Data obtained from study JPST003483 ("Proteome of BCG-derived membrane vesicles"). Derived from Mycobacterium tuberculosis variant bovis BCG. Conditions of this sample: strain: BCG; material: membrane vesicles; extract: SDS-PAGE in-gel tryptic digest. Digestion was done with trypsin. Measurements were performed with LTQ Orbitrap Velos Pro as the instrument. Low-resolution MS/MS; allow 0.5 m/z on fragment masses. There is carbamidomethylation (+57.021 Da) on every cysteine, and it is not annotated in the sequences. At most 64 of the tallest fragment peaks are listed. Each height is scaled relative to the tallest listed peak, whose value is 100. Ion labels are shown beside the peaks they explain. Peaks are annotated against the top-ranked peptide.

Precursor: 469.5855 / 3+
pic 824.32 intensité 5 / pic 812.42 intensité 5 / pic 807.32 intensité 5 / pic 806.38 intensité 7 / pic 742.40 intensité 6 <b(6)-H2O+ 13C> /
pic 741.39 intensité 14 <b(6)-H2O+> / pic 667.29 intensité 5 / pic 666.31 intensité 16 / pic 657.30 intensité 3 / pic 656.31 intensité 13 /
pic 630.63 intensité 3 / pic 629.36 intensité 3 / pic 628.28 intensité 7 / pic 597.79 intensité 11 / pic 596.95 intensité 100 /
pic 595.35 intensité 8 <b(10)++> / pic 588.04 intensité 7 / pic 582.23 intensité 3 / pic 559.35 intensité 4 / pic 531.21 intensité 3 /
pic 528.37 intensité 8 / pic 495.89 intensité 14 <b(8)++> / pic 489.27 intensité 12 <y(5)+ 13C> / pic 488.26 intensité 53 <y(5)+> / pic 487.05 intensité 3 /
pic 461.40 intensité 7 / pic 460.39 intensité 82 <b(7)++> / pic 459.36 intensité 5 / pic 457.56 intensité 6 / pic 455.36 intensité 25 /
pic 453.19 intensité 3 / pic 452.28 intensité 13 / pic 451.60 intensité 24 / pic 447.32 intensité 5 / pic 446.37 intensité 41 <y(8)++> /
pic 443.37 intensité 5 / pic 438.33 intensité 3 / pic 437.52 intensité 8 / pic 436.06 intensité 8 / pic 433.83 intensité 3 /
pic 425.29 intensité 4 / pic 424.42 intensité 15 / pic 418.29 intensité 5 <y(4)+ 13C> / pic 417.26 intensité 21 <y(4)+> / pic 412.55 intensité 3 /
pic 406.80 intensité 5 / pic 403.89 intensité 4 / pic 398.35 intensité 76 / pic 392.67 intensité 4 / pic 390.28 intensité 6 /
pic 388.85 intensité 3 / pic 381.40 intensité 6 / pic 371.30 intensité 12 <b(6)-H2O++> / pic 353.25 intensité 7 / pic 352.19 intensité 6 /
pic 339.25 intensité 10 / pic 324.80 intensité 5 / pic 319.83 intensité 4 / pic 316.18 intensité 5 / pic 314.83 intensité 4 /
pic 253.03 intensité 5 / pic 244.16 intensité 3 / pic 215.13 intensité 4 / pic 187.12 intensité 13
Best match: IVRM(ox)RSCAQAAK - firm, 99%
Modified residues: oxidation on M4
Elemental formula: C56H103N21O17S2
Theoretical neutral mass: 1405.7282 Da
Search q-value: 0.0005
Precursor neutral mass: 1405.735 Da
Order not fixed by the main ion series: I1-M4, R5-C7, Q9-A10, A11-K12